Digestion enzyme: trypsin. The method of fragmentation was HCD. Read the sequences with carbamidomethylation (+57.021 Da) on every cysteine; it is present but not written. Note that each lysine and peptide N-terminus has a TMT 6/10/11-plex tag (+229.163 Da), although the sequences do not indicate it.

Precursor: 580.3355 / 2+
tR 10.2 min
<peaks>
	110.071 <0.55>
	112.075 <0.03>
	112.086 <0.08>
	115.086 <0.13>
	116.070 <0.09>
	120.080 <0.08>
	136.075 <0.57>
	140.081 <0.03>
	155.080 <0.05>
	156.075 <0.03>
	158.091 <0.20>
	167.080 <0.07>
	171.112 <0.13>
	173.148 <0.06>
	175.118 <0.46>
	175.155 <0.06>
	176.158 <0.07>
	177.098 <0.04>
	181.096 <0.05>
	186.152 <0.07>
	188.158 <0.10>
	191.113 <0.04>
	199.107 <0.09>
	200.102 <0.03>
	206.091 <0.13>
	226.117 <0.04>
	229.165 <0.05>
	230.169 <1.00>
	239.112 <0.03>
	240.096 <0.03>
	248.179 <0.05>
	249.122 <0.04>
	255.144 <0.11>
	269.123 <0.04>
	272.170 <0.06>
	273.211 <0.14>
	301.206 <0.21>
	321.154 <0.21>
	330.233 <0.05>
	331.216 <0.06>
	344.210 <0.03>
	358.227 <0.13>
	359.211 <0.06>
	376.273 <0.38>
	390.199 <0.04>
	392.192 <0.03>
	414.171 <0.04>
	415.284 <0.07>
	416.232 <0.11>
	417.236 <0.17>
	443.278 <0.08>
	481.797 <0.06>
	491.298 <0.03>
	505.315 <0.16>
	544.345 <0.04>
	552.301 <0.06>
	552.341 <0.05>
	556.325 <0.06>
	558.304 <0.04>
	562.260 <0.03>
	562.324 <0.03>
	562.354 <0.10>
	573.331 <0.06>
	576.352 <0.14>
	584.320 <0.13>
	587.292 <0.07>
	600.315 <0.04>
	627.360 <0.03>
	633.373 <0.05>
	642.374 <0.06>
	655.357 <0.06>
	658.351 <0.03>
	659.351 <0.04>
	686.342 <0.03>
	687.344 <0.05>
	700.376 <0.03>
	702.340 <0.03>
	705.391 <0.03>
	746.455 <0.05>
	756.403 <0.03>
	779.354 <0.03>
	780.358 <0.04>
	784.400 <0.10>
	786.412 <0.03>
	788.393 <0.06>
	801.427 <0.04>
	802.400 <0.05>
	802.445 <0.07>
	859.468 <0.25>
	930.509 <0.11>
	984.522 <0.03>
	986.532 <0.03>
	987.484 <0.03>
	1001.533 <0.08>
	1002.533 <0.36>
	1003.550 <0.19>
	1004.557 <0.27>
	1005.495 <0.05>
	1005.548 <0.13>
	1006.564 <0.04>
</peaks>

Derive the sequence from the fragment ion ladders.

Precursor at m/z 580.3355 and 2+, hence neutral mass 1158.656 Da.

y series read C-terminus first; origin at water plus a proton (19.018):
y1 376.273: +357.255 = K(+229.16)
y2 505.315: +129.042 = E
y3 576.352: +71.037 = A
y4 705.391: +129.039 = E
y5 802.445: +97.054 = P
y6 859.468: +57.023 = G
MH+ minus the last y ion: 300.20 = A with the terminal +229.16

Take a proton (1.007) as the start and read the b series from the N-terminus:
b1 301.206: +300.199 = A with the terminal +229.16
b2 358.227: +57.021 = G
b4 584.320: +226.093 = a gap that fits E + P (order open)
b5 655.357: +71.037 = A
b6 784.400: +129.043 = E
Delta (MH+ - H2O - last b): 357.25 = K(+229.16)

So the match is AGPEAEK, and its mass works out to 1158.665 Da.

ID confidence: 0.99
Fragment annotation:
230.169 → intact tag
273.211 → a(1)
301.206 → b(1)
330.233 → a(2)
358.227 → b(2)
376.273 → y(1)
505.315 → y(2)
556.325 → a(4)
576.352 → y(3)
584.320 → b(4)
627.360 → a(5)
655.357 → b(5)
705.391 → y(4)
756.403 → a(6)
784.400 → b(6)
802.445 → y(5)
859.468 → y(6)